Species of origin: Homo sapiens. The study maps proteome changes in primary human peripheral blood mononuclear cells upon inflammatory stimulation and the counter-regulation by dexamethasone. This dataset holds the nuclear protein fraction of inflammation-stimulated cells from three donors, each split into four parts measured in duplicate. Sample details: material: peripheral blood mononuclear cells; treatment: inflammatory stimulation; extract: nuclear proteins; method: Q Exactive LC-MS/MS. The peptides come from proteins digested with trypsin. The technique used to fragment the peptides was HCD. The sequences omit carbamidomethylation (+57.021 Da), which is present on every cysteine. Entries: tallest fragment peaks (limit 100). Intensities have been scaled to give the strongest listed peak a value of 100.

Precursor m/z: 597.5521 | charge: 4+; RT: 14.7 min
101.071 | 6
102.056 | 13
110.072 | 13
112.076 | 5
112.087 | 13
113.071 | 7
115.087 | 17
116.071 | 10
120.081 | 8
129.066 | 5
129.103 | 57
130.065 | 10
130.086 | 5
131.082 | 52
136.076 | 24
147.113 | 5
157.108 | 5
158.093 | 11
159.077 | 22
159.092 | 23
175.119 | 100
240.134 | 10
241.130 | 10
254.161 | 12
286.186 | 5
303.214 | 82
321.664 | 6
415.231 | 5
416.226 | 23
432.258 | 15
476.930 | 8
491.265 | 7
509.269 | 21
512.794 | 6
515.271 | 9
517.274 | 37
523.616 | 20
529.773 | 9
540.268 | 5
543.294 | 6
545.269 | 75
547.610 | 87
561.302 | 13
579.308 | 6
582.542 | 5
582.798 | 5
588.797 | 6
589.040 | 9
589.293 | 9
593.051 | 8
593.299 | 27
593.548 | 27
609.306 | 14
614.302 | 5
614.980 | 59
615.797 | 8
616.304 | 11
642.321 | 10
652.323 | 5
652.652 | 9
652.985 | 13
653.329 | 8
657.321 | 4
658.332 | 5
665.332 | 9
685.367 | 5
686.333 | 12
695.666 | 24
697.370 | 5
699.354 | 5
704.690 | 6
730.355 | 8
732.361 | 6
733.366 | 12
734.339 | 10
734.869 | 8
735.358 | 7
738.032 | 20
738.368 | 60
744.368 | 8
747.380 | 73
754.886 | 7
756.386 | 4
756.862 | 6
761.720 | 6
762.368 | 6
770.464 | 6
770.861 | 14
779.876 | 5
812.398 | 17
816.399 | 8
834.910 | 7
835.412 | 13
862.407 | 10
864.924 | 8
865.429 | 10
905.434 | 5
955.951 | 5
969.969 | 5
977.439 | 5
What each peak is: y1 = 175.119, y2 = 303.214, y3 = 432.258, y4 = 561.302, y5 = 747.380, y6 = 862.407, y7 = 977.439, y9^2+ = 615.797, y10^2+ = 665.332, y14^3+ = 614.980, b2 = 159.077, b4 = 416.226, b5 = 545.269, b6 = 642.321, b6^2+ = 321.664, b9^2+ = 529.773, b10^2+ = 579.308, b13^3+ = 509.269, b14^3+ = 547.610, b16^3+ = 652.652, b17^3+ = 695.666, b18^3+ = 738.368, y1-H2O = 157.108, y1-NH3 = 158.093, y2-NH3 = 286.186, y3-NH3 = 415.231, y4-H2O = 543.294, y5-NH3 = 730.355, y11-NH3^2+ = 734.869, y12-NH3^2+ = 816.399, y13-NH3^2+ = 864.924, b12-NH3^2+ = 697.370, b13-NH3^2+ = 754.886, b14-NH3^2+ = 812.398, b15-NH3^2+ = 905.434, b16-NH3^2+ = 969.969, a2 = 131.082, a5 = 517.274, p-H2O^4+ = 593.051, p-NH3^4+ = 593.299, internal PR = 254.161, immonium E = 102.056, immonium R-NH3 = 112.087, immonium Y = 136.076, immonium W = 159.092, p-NH3^4+ isotope = 593.548, y9^2+ isotope = 616.304, b16^3+ isotope = 652.985, y13-NH3^2+ isotope = 865.429
Leading candidate: SATREPPYRVPRDDWEEKR
Confidence: firm
Elemental formula: C103H159N33O33; Error: +0.6 ppm; From protein: Matrin-3 (MATR3, P43243); Residues: 164-182; Taxon: Homo sapiens; Precursor neutral mass: 2386.179 Da; Order taken from the database: S1-A2, T3-R4, P7-R9, P11-R12